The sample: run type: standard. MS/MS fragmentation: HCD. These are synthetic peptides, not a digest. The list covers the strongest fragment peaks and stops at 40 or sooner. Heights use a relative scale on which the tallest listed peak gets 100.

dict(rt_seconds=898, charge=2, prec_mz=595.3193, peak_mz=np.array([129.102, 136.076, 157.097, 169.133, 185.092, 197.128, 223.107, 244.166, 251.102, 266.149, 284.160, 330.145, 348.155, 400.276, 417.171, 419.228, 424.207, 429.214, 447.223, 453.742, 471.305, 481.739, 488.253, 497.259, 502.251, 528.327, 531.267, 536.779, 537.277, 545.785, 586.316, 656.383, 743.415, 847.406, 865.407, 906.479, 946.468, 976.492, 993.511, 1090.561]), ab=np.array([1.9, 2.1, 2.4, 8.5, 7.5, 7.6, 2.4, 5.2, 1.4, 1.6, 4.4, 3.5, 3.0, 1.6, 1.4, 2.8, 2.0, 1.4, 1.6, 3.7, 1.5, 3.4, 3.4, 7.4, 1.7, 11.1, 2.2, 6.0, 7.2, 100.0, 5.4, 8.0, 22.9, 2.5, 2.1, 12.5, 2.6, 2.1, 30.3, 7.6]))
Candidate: VPSYSQGARPK (0.99)
Elemental formula: C52H84N16O16; Cleavages seen: 8 of 10
Peak identities: 129.102: y(1)-H2O | 136.076: imm Y | 157.097: internal PS-CO | 169.133: a(2) | 185.092: internal PS | 197.128: b(2) | 223.107: internal SY-CO | 244.166: y(2) | 251.102: internal SY | 266.149: b(3)-H2O | 284.160: b(3) | 330.145: internal PSY-H2O | 348.155: internal PSY | 419.228: a(4) | 429.214: b(4)-H2O | 447.223: b(4) | 453.742: y(8)++ | 471.305: y(4) | 488.253: y(9)-H2O++ | 497.259: y(9)++ | 528.327: y(5) | 536.779: y(10)-H2O++ | 537.277: y(10)-NH3++ | 545.785: y(10)++ | 586.316: prec-H2O++ | 656.383: y(6) | 743.415: y(7) | 906.479: y(8) | 946.468: b(9) | 976.492: y(9)-NH3 | 993.511: y(9) | 1090.561: y(10)